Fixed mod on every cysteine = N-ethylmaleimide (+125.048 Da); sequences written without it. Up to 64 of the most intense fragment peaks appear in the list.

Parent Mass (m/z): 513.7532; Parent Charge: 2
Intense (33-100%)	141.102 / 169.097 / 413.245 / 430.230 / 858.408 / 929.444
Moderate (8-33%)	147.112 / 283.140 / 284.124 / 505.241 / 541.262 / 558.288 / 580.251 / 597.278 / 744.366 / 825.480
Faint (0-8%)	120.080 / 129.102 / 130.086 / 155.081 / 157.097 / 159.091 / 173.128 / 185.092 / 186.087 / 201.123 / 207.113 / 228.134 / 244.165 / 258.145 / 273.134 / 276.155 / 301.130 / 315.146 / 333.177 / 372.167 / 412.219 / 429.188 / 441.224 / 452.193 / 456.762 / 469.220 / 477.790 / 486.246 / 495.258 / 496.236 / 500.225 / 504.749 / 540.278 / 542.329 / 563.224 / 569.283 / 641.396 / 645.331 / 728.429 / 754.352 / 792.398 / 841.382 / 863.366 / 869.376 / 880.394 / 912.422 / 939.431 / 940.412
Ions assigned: 147.11 is y1 +K, 276.16 is y2 +E, 333.18 is y3 +G, 430.23 is y4 +P, 558.29 is y5 +Q, 744.37 is y6 +W, 858.41 is y7 +N, 929.44 is y8 +A, 169.10 is b2 +PA, 283.14 is b3 +N, 469.22 is b4 +W, 597.28 is b5 +Q, 880.39 is b8 +PGE, 129.10 is y1-H2O, 130.09 is y1-NH3, 258.15 is y2-H2O, 412.22 is y4-H2O, 540.28 is y5-H2O, 541.26 is y5-NH3, 841.38 is y7-NH3, 912.42 is y8-NH3, 452.19 is b4-NH3, 580.25 is b5-NH3, 863.37 is b8-NH3, 141.10 is a2, 441.22 is a4, 569.28 is a5, 504.75 is prec-H2O++, 505.24 is prec-NH3++, 155.08 is internal PG, 186.09 is internal AN, 273.13 is internal NW-CO, 284.12 is internal PGE, 301.13 is internal NW, 315.15 is internal WQ, 372.17 is internal ANW, 429.19 is internal NWQ, 500.23 is internal ANWQ, 159.09 is W immonium
Matches:
* PANWQPGEK: 99%
Precursor neutral mass: 1025.492 Da; Termini: one end was not made by the enzyme; Order not shown by the fragments: none

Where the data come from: The study's record names Yarrowia lipolytica and Rhodotorula toruloides. Sample details: strain: IFO0880; material: cells; method: label-free data-dependent acquisition, Orbitrap Fusion Lumos. The peptides result from digestion with trypsin. Spectra were acquired by HCD fragmentation.